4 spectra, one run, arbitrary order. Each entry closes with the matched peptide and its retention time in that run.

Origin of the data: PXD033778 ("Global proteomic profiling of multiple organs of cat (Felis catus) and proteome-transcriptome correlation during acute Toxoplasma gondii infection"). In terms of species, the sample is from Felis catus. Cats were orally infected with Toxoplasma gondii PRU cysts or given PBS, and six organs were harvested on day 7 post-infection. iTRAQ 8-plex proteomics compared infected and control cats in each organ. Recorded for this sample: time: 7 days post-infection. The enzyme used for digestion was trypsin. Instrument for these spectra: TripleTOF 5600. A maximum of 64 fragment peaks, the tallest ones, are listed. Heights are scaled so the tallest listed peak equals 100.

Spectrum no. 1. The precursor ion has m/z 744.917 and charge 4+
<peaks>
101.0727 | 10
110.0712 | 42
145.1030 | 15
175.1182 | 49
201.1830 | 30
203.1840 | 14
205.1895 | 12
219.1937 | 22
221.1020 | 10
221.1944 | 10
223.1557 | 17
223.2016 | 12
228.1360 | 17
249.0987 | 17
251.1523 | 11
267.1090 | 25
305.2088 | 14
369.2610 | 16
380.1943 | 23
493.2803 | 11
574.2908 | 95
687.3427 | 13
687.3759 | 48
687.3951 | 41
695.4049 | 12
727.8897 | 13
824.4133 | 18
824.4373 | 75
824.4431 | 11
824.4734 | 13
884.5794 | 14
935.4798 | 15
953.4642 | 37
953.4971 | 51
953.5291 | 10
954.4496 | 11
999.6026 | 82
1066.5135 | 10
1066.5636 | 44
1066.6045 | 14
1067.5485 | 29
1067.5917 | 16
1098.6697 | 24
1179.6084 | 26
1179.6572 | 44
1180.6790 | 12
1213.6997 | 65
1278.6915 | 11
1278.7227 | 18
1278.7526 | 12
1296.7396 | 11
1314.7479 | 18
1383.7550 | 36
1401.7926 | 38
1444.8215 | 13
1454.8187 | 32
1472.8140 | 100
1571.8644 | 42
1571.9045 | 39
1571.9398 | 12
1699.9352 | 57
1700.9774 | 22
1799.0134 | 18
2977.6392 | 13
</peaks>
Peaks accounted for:
| m/z | ion |
|---|---|
| 175.12 | y1 |
| 574.29 | y5 |
| 687.38 | y6 |
| 824.44 | y7 |
| 953.46 | y8 |
| 1066.56 | y9 |
| 1179.66 | y10 |
| 1278.72 | y11 |
| 369.26 | b1^2 |
| 884.58 | b2 |
| 999.60 | b3 |
| 1098.67 | b4 |
| 1401.79 | b20^2 |
| 935.48 | y8-H2O |
| 1296.74 | b6-NH3 |
| 1383.76 | b7-NH3 |
| 1454.82 | b8-NH3 |
| 228.14 | int VQ |
| 249.10 | int EH-H2O |
| 267.11 | int EH |
| 380.19 | int IEH |
| 110.07 | imm. H |
Ranking:
1) (+304.21)-K(+304.21)FDVNTSAVQVLIEHIGNLDR [0.99]
Retention time: 42.4 min

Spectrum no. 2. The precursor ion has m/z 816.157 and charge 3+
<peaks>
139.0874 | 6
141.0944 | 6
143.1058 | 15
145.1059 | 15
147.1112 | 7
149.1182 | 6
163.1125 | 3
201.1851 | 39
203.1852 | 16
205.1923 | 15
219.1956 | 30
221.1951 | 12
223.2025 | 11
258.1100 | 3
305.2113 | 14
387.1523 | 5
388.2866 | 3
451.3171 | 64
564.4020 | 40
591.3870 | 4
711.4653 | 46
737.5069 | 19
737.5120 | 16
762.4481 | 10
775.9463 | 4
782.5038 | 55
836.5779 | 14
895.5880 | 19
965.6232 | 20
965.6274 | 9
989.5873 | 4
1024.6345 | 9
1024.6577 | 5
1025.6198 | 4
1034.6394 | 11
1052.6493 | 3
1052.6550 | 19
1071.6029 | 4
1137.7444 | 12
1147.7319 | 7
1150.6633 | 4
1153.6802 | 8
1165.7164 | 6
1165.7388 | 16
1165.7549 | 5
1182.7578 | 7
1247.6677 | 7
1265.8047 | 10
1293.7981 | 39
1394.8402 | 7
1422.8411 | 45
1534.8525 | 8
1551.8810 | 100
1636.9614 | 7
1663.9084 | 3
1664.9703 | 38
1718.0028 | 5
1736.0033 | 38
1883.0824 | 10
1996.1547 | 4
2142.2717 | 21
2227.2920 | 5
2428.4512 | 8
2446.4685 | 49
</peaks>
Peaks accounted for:
| m/z | ion |
|---|---|
| 451.32 | y1 |
| 564.40 | y2 |
| 711.47 | y3 |
| 782.50 | y4 |
| 895.59 | y5 |
| 1024.63 | y6 |
| 1153.68 | y7 |
| 737.51 | b1 |
| 836.58 | b2 |
| 965.62 | b3 |
| 1052.66 | b4 |
| 1165.74 | b5 |
| 1293.80 | b6 |
| 1422.84 | b7 |
| 1551.88 | b8 |
| 1664.97 | b9 |
| 1736.00 | b10 |
| 1883.08 | b11 |
| 1996.15 | b12 |
| 1034.64 | b4-H2O |
| 1147.73 | b5-H2O |
| 1534.85 | b8-NH3 |
| 1718.00 | b10-H2O |
| 1024.66 | a4 |
| 1137.74 | a5 |
| 1265.80 | a6 |
| 1394.84 | a7 |
| 1636.96 | a9 |
| 2446.47 | p |
| 258.11 | int QE |
| 387.15 | int QEE |
| 305.21 | cleaved tag |
Ranking:
1) (+304.21)-K(+304.21)VESLQEEIAFLK(+304.21) [0.99]
Retention time: 35.3 min

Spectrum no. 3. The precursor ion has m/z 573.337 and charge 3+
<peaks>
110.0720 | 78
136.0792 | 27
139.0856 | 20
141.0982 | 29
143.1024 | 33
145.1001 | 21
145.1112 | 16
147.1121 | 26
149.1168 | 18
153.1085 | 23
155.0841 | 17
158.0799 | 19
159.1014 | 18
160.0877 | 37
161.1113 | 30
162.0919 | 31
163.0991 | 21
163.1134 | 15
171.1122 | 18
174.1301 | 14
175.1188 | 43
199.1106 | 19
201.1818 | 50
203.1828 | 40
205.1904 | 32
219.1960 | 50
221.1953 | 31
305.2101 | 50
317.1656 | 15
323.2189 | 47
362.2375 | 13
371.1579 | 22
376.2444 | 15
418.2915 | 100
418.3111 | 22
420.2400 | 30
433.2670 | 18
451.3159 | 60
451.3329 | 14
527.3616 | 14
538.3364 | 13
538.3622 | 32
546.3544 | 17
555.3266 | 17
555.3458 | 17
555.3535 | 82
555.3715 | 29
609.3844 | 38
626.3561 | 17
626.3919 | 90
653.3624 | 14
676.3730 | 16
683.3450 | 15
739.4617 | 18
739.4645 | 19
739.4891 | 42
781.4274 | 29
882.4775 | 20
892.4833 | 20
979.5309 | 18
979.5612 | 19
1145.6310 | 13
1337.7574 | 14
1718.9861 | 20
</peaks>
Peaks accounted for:
| m/z | ion |
|---|---|
| 451.32 | y1 |
| 609.38 | y3 |
| 781.43 | y5 |
| 882.48 | y6 |
| 979.53 | y7 |
| 418.29 | b1 |
| 555.35 | b2 |
| 626.39 | b3 |
| 1145.63 | y9-H2O |
| 527.36 | a2 |
| 110.07 | imm. H |
| 305.21 | cleaved tag |
Ranking:
1) (+304.21)-IHALPTGDASK(+304.21) [0.99]
Retention time: 20.8 min

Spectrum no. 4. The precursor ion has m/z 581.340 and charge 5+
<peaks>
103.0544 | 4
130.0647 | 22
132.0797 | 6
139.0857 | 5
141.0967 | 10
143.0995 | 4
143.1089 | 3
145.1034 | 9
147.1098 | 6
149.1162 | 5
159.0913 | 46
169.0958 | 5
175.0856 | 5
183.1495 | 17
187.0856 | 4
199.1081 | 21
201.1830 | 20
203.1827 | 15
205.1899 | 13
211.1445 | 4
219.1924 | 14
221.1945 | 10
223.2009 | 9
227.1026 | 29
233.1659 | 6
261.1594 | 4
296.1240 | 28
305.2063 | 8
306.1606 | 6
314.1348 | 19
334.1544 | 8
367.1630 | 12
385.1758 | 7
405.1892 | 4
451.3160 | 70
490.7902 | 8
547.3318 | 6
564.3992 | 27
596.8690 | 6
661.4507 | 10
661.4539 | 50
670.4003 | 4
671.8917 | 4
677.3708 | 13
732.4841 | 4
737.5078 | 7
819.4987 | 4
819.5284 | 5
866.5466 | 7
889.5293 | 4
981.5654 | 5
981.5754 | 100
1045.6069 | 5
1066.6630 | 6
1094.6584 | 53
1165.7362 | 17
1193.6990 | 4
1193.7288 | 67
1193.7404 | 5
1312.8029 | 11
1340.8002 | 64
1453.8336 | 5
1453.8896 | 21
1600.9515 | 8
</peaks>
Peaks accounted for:
| m/z | ion |
|---|---|
| 451.32 | y1 |
| 564.40 | y2 |
| 661.45 | y3 |
| 732.48 | y4 |
| 819.53 | y5 |
| 1045.61 | y7 |
| 737.51 | b1 |
| 866.55 | b2 |
| 981.58 | b3 |
| 1094.66 | b4 |
| 1193.74 | b5 |
| 1340.80 | b6 |
| 1453.89 | b7 |
| 1600.95 | b8 |
| 1066.66 | a4 |
| 1165.74 | a5 |
| 1312.80 | a6 |
| 169.10 | int AP |
| 183.15 | int PL-CO |
| 199.11 | int PE-CO |
| 211.14 | int PL |
| 227.10 | int PE |
| 233.17 | int FI-CO |
| 261.16 | int FI |
| 296.12 | int PES-H2O |
| 306.16 | int FW-CO |
| 314.13 | int PES |
| 334.15 | int FW |
| 405.19 | int FWA |
| 159.09 | imm. W |
Ranking:
1) (+304.21)-K(+304.21)EDLVFIFWAPESAPLK(+304.21) [0.99]
Retention time: 41.2 min